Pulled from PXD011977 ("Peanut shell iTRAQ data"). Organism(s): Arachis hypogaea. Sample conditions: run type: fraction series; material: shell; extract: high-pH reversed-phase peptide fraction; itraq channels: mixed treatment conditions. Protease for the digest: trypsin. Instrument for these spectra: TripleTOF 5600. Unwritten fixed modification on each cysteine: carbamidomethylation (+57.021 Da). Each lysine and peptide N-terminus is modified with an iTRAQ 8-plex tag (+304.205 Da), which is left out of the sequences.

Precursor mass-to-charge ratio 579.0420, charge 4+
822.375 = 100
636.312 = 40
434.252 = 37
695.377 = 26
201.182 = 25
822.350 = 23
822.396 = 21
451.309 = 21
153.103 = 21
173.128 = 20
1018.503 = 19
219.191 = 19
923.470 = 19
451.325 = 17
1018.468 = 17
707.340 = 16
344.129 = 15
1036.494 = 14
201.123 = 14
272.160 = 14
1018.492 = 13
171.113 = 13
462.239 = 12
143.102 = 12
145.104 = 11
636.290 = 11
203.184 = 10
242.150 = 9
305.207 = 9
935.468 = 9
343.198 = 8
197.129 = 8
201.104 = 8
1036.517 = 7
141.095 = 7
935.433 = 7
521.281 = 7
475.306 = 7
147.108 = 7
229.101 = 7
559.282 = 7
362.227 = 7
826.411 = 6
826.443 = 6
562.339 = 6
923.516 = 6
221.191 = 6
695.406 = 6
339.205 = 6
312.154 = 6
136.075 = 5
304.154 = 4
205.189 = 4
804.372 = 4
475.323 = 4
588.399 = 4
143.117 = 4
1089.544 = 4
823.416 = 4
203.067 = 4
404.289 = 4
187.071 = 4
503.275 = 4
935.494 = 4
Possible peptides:
1. ESDADITVAALPMDEK - very high, 99%
Mods: only the fixed ones
Formula: C85[13C]14H165N23[15N]2O35S
Calculated monoisotopic mass: 2312.2031 Da
Share of listed intensity explained: 54%
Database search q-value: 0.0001
Stretches of unproven order: V8-L11, D14-E15
Assignments: int VA-CO 143.117, int VA 171.113, int TV-CO 173.128, int DA 187.071, int PM-CO 201.104, int TV 201.123, int SD 203.067, int PM 229.101, int VAA 242.150, int TVA 272.160, int TVAA 343.198, b1 434.252, y1 451.325, y5 2+ 462.239, b2-H2O 503.275, b2 521.281, y2-H2O 562.339, b3 636.312, y3 695.377, b4 707.340, b5-H2O 804.372, b5 822.375, y4 826.443, y5 923.470, b6 935.468, b7-H2O 1018.503, b7 1036.517